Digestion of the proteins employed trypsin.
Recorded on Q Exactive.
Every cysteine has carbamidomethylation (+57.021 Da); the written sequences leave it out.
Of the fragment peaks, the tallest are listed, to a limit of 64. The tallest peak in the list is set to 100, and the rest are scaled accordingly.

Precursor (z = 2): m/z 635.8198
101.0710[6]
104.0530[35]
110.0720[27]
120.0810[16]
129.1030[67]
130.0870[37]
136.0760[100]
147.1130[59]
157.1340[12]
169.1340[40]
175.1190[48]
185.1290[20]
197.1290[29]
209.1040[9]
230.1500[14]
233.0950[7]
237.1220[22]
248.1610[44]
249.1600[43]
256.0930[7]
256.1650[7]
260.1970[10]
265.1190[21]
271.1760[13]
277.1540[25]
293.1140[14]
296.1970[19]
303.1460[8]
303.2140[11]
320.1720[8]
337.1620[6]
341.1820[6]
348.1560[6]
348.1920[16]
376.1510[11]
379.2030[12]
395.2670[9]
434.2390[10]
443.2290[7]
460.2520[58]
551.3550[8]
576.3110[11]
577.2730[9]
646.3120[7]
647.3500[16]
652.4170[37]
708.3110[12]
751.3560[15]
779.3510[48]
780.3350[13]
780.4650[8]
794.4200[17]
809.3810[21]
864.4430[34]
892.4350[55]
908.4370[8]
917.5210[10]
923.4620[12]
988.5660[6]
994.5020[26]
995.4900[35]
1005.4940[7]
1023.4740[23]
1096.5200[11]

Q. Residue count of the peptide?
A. The peptide is 10 residues long.

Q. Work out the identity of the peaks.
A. 147.1130 = y1 +K, 248.1610 = y2 +T, 379.2030 = y3 +M, 320.1720 = b2 +YR, 577.2730 = b4 +QE, 708.3110 = b5 +M, 779.3510 = b6 +A, 892.4350 = b7 +L, 1023.4740 = b8 +M, 129.1030 = y1-H2O, 130.0870 = y1-NH3, 230.1500 = y2-H2O, 303.1460 = b2-NH3, 751.3560 = a6, 864.4430 = a7, 101.0710 = imm(Q), 104.0530 = imm(M), 136.0760 = imm(Y)

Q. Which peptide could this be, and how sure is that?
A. YRQEMALMTK
Estimated confidence: 99%